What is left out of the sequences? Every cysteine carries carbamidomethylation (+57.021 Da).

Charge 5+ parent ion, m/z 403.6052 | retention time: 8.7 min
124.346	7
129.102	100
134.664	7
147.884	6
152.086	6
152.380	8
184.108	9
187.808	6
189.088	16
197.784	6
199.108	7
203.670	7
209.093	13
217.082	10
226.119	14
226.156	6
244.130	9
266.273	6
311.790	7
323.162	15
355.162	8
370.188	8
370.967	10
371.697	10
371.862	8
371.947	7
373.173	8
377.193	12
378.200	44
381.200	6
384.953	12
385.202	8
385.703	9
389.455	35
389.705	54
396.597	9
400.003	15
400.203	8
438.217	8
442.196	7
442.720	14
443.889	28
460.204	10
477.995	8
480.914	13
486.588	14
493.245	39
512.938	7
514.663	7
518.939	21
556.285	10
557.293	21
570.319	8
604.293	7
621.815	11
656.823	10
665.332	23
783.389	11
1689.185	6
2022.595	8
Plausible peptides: {"DKSEPKSEKTEHRSERA": 0.95}
Mods: none; Precursor mass error: +1.0 ppm; Bond coverage: 9 of 16; Organism: Trichoplusia ni; Stretches of unproven order: D1-K2, S3-E4, H12-A17
Fragment ions:
378.200 y(6)++
442.720 y(7)++
493.245 y(8)++
557.293 y(9)++
371.862 y(9)+++
621.815 y(10)++
665.332 y(11)++
443.889 y(11)+++
486.588 y(12)+++
518.939 y(13)+++
244.130 b(2)
460.204 b(4)
656.823 y(11)-NH3++
226.119 b(2)-H2O
442.196 b(4)-H2O
400.003 precursor-H2O^5
400.203 precursor-NH3^5
381.200 int(HRS)

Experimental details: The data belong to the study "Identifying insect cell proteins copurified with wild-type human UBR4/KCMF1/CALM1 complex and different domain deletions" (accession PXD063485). Source organism: Trichoplusia ni. Sample details: strain: High Five cells; material: purified recombinant human UBR4/KCMF1/CALM1 complex with copurified insect proteins; extract: HisTrap affinity and size-exclusion purification. Digestion of the proteins employed Asp-N. The peptide ions were fragmented by HCD; the mass spectrometer was Orbitrap Exploris 480.